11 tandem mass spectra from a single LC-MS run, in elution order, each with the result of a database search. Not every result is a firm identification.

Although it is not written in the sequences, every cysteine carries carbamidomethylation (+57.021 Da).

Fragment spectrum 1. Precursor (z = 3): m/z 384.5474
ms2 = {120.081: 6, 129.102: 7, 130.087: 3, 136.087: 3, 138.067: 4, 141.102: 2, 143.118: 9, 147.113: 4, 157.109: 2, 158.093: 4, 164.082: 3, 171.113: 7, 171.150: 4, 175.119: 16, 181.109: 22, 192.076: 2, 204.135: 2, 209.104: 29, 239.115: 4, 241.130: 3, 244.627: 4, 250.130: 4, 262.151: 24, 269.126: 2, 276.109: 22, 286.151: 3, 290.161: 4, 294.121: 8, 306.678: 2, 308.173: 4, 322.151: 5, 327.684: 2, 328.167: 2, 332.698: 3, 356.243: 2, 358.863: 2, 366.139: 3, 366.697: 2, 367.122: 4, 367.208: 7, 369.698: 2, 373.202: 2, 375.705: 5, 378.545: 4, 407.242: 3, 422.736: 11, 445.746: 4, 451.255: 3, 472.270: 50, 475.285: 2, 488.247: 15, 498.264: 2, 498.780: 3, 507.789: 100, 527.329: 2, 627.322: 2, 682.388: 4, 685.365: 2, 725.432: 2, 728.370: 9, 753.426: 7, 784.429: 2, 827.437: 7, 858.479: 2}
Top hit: HAVVTRPESR 0.99
Error: -0.3 ppm; Matched intensity: 69%; Termini: one end was not made by the enzyme
Peak assignments:
  175.119 y1
  262.151 y2
  488.247 y4
  244.627 y4++
  373.202 y6++
  422.736 y7++
  472.270 y8++
  507.789 y9++
  209.104 b2
  308.173 b3
  407.242 b4
  332.698 b6++
  445.746 b8++
  157.109 y1-H2O
  158.093 y1-NH3
  627.322 y5-NH3
  728.370 y6-NH3
  827.437 y7-NH3
  498.780 y9-H2O++
  290.161 b3-H2O
  181.109 a2
  378.545 parent-H2O+++
  143.118 internal AV-CO
  171.113 internal AV

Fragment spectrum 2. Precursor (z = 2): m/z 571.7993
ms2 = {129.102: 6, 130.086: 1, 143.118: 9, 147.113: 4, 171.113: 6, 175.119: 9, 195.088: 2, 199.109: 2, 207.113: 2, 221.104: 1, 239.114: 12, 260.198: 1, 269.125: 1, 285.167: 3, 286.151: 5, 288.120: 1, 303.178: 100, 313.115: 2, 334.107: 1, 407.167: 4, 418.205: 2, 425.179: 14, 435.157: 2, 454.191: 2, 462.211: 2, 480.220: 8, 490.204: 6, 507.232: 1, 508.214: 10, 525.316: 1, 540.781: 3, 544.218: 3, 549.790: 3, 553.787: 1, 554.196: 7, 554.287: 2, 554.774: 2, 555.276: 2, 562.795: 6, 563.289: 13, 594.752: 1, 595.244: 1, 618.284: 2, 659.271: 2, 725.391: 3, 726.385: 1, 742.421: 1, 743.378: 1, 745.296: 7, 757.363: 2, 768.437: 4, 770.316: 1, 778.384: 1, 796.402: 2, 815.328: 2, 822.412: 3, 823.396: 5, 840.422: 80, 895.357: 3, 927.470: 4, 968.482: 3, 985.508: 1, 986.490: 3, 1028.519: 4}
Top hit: PTGLRAEDQR 0.99
Error: +0.1 ppm; Matched intensity: 62%; From protein: Plasma retinol-binding protein II (RETB1, E6ZHA0); Termini: one end was not made by the enzyme
Peak assignments:
  175.119 y1
  303.178 y2
  418.205 y3
  618.284 y5
  199.109 b2
  525.316 b5
  725.391 b7
  840.422 b8
  968.482 b9
  285.167 y2-H2O
  286.151 y2-NH3
  757.363 y6-NH3
  927.470 y8-NH3
  1028.519 y9-NH3
  822.412 b8-H2O
  823.396 b8-NH3
  171.113 a2
  562.795 parent-H2O++
  563.289 parent-NH3++

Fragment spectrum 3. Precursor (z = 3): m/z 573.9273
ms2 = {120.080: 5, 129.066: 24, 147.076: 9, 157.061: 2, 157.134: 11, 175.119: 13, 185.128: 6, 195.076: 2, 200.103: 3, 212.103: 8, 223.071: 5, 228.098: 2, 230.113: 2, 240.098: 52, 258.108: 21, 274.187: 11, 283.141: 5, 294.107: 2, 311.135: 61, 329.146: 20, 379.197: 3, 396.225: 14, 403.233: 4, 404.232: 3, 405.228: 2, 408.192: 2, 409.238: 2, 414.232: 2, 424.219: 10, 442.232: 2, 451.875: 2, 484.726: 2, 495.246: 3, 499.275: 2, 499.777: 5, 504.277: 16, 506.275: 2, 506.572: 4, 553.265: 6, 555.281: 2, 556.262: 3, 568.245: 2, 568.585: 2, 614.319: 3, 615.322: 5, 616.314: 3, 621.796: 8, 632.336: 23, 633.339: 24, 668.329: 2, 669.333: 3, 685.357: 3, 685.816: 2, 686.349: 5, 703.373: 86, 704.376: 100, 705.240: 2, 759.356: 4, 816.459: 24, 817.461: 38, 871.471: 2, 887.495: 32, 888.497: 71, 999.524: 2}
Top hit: SDFQHHRYEDMVR 0.90
Error: +1.0 ppm; Matched intensity: 7%; From protein: Carboxypeptidase E (cpn1, A0A8C4DKV8); Termini: one end was not made by the enzyme
Peak assignments:
  175.119 y1
  274.187 y2
  405.228 y3
  553.265 y8++
  621.796 y9++
  685.816 y10++
  759.356 y11++
  506.572 y11+++
  568.245 parent-NH3+++
  120.080 Imm-F

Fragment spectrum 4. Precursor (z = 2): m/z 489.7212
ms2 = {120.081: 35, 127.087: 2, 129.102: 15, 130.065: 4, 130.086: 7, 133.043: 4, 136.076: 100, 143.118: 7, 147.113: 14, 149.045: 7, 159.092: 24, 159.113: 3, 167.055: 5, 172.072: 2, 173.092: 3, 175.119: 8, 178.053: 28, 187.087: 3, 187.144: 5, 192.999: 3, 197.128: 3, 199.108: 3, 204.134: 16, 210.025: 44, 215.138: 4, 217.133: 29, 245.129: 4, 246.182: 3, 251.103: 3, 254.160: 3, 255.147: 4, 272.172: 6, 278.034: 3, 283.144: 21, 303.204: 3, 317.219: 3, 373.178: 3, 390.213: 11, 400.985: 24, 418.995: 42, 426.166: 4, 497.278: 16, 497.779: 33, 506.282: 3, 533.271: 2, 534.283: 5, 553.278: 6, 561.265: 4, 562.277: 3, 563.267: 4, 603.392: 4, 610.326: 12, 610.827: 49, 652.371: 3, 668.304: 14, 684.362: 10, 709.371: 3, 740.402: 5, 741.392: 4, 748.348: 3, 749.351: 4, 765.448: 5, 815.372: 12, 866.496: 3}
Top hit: YFDYWGK 0.95
Error: -0.5 ppm; Matched intensity: 39%; From protein: IgD heavy chain transmembrane form (A0A2H4FY98); Termini: one end was not made by the enzyme
Peak assignments:
  147.113 y1
  204.134 y2
  390.213 y3
  553.278 y4
  668.304 y5
  815.372 y6
  426.166 b3
  129.102 y1-H2O
  130.086 y1-NH3
  283.144 a2
  120.081 Imm-F
  136.076 Imm-Y
  159.092 Imm-W

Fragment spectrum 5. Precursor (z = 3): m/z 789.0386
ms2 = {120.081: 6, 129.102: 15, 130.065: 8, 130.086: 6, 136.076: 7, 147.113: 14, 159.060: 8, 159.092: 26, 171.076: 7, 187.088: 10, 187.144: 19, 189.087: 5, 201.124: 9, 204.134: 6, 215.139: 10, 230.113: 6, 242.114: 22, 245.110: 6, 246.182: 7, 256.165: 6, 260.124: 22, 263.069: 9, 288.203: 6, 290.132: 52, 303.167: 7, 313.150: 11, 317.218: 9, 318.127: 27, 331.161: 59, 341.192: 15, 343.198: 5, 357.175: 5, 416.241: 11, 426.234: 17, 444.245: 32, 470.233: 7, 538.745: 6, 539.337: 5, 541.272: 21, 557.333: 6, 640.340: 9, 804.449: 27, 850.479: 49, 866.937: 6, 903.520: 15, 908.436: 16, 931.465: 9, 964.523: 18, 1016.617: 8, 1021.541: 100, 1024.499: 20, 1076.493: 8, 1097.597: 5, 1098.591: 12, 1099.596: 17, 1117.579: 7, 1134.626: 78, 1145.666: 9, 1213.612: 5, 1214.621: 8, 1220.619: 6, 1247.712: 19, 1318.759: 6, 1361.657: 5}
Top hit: MWWEDDNN[Deamidated]KELVGTTEVAVK 0.50; alternatively MWWEDDN[Deamidated]NKELVGTTEVAVK 0.40
Too few site-determining ions to place the modification firmly.
From protein: Ig-like domain-containing protein (A0A8C4IS96)
Peak assignments, taking the likeliest candidate:
  147.113 y1
  246.182 y2
  317.218 y3
  804.449 y8
  903.520 y9
  1016.617 y10
  866.937 y16++
  931.465 y17++
  1024.499 y18++
  318.127 b2
  129.102 y1-H2O
  130.086 y1-NH3
  290.132 a2
  242.114 internal GTT-H2O
  260.124 internal GTT
  159.092 Imm-W

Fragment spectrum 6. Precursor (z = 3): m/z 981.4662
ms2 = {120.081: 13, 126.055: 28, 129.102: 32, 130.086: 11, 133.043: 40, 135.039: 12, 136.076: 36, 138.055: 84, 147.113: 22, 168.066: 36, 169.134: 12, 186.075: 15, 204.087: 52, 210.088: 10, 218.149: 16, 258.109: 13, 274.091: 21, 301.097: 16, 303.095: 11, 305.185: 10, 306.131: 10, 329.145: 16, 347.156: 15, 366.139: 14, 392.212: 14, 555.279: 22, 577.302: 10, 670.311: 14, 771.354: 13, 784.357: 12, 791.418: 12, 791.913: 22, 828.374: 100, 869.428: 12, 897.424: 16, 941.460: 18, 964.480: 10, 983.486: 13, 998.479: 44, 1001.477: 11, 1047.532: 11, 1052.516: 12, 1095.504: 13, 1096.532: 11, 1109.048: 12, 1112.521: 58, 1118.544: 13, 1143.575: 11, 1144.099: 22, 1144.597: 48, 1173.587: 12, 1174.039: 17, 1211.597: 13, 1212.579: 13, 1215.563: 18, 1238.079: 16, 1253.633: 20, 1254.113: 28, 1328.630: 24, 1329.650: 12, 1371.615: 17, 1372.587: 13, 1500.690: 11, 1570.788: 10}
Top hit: SSTALYEKN[Deamidated]GYLLECVNGIGTDYSGTK at M+1 0.90
Matched intensity: 44%; From protein: Plasminogen (plg, A0A8C4EPU0)
Peak assignments:
  147.113 y1
  305.185 y3
  392.212 y4
  555.279 y5
  670.311 y6
  771.354 y7
  828.374 y8
  941.460 y9
  998.479 y10
  1112.521 y11
  1211.597 y12
  1371.615 y13
  1500.690 y14
  1095.504 y20++
  347.156 b4
  1215.563 b11
  1328.630 b12
  1570.788 b14
  129.102 y1-H2O
  130.086 y1-NH3
  258.109 b3-H2O
  329.145 b4-H2O
  133.043 Imm-C(cam)
  136.076 Imm-Y

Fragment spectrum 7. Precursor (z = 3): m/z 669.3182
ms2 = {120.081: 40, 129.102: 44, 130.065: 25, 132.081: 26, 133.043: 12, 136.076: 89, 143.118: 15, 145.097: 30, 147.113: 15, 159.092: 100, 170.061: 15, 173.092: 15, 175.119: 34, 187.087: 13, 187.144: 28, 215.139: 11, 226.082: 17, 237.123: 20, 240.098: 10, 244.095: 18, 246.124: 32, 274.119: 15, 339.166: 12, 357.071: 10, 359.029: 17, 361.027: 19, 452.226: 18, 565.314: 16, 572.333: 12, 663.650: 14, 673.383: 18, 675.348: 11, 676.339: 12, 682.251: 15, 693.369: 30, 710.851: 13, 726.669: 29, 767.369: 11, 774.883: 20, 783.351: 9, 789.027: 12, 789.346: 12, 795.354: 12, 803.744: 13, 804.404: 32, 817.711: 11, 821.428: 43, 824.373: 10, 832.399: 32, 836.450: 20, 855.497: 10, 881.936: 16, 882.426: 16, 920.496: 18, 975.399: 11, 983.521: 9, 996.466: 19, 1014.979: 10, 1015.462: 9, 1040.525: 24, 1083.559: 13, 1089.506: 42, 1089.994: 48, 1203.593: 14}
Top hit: no confident match

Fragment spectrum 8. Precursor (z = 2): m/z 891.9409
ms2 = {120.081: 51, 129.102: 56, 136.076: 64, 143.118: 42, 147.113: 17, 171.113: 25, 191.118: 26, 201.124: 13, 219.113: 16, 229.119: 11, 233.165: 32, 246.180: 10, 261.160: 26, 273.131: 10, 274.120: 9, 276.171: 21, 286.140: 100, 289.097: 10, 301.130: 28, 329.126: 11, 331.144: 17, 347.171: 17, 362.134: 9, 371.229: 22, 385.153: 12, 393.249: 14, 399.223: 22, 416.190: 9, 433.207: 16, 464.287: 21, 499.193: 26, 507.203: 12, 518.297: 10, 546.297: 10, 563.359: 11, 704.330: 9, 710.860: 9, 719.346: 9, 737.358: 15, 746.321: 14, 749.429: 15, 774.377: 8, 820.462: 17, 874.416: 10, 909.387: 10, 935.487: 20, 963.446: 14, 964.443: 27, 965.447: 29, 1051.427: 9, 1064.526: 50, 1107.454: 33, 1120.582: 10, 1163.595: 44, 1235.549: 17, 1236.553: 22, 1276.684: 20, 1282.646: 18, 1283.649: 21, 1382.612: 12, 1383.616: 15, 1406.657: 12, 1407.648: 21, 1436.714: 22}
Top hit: AFQCLVEDAGEVAFVK 0.99
Error: +0.8 ppm; Matched intensity: 42%; Termini: one end was not made by the enzyme
Peak assignments:
  147.113 y1
  246.180 y2
  393.249 y3
  464.287 y4
  563.359 y5
  749.429 y7
  820.462 y8
  935.487 y9
  1064.526 y10
  1163.595 y11
  1276.684 y12
  1436.714 y13
  219.113 b2
  347.171 b3
  507.203 b4
  719.346 b6
  129.102 y1-H2O
  774.377 y14-NH3++
  191.118 a2
  286.140 internal GEV
  120.081 Imm-F

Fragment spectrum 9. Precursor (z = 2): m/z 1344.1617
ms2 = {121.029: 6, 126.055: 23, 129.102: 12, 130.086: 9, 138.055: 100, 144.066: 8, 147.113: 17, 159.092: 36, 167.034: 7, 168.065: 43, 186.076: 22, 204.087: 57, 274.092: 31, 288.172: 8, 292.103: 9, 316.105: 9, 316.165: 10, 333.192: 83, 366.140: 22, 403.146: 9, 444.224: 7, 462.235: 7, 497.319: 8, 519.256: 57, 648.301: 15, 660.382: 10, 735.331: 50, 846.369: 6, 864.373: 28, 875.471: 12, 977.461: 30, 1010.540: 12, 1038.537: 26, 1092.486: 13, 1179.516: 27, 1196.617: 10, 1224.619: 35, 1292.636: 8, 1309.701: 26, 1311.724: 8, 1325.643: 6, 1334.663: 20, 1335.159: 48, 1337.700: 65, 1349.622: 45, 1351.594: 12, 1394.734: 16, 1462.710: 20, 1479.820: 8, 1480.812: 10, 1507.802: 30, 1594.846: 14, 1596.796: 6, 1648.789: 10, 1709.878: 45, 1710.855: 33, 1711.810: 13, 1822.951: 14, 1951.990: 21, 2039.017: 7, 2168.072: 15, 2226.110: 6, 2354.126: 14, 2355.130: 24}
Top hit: RIGGLYTNYWIGLSDIESEGEWK at M+1 0.99
Matched intensity: 69%; From protein: C-type lectin domain-containing protein (LOC127366840, A0A8C4DX03)
Peak assignments:
  147.113 y1
  333.192 y2
  462.235 y3
  519.256 y4
  648.301 y5
  735.331 y6
  864.373 y7
  977.461 y8
  1092.486 y9
  1179.516 y10
  1349.622 y12
  1462.710 y13
  1648.789 y14
  497.319 b5
  660.382 b6
  875.471 b8
  1038.537 b9
  1224.619 b10
  1337.700 b11
  1394.734 b12
  1507.802 b13
  1594.846 b14
  1709.878 b15
  1822.951 b16
  1951.990 b17
  2039.017 b18
  2168.072 b19
  2354.126 b21
  129.102 y1-H2O
  130.086 y1-NH3
  316.165 y2-NH3
  444.224 y3-H2O
  846.369 y7-H2O
  1010.540 a9
  1196.617 a10
  1309.701 a11
  1479.820 a13
  1334.663 parent-H2O++
  1335.159 parent-NH3++
  403.146 internal ESEG
  159.092 Imm-W
  1480.812 a13 iso1
  2355.130 b21 iso1

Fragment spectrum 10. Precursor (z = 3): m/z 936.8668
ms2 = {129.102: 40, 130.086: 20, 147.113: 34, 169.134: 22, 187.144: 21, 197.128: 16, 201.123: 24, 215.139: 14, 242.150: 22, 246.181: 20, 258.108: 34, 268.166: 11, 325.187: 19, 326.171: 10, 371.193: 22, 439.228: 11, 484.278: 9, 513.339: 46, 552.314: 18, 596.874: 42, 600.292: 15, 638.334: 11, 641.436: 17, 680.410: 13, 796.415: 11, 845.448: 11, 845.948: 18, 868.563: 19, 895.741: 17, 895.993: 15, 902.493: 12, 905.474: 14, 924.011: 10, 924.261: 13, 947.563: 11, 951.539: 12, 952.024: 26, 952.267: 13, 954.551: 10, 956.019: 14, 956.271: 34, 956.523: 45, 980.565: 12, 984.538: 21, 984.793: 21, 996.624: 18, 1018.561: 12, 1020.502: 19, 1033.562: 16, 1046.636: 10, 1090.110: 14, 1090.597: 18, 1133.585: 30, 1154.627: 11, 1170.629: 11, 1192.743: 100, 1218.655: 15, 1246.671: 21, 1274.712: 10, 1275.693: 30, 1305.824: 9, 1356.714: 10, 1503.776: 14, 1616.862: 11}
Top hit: DIPIN[Deamidated]HSLELIQELPVQNLKPAVVK 0.90
Error: -0.4 ppm; Matched intensity: 49%
Peak assignments:
  147.113 y1
  246.181 y2
  513.339 y5
  641.436 y6
  868.563 y8
  996.624 y9
  1192.743 y11
  596.874 y11++
  1305.824 y12
  326.171 b3
  1020.502 b9
  1133.585 b10
  1246.671 b11
  1503.776 b13
  1616.862 b14
  129.102 y1-H2O
  130.086 y1-NH3
  1356.714 b12-H2O
  201.123 a2
  268.166 internal PAV
  325.187 internal PVQ
  371.193 internal IQE
  439.228 internal PVQN
  484.278 internal ELIQ
  552.314 internal PVQNL
  680.410 internal PVQNLK

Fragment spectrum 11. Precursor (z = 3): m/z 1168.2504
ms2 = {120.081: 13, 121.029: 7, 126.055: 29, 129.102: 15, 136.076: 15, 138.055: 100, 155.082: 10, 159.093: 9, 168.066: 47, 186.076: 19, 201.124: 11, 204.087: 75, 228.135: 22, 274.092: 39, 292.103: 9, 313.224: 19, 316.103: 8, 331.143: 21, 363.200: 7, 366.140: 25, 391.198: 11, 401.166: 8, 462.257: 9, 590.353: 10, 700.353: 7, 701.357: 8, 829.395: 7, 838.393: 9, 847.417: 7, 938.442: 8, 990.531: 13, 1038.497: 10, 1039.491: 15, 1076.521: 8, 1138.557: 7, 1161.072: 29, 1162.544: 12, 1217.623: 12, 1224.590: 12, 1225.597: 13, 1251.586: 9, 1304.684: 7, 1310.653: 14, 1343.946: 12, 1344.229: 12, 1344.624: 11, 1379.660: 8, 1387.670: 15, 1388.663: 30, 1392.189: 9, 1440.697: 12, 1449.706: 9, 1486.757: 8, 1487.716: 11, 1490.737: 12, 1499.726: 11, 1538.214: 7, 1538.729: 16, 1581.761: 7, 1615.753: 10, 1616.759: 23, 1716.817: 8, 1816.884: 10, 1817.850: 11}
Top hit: IGGLYTNYWIGLSDIESEGEWKWVDKSDLK at M+1 0.85
Matched intensity: 22%; From protein: C-type lectin domain-containing protein (LOC127366840, A0A8C4DX03)
Peak assignments:
  462.257 y4
  590.353 y5
  990.531 y8
  1304.684 y10
  1161.072 y20++
  1217.623 y21++
  1310.653 y22++
  1392.189 y23++
  1499.726 y25++
  228.135 b3
  129.102 y1-H2O
  1817.850 y15-H2O
  1440.697 y24-NH3++
  701.357 b7-H2O
  391.198 internal GGLY
  136.076 Imm-Y
  159.093 Imm-W

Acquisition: Biological source: Dicentrarchus labrax. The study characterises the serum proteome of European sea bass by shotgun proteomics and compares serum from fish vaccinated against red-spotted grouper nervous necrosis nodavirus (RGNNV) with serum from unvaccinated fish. Sample conditions: material: blood serum. The protease here was trypsin. Instrument for these spectra: Orbitrap Exploris 480.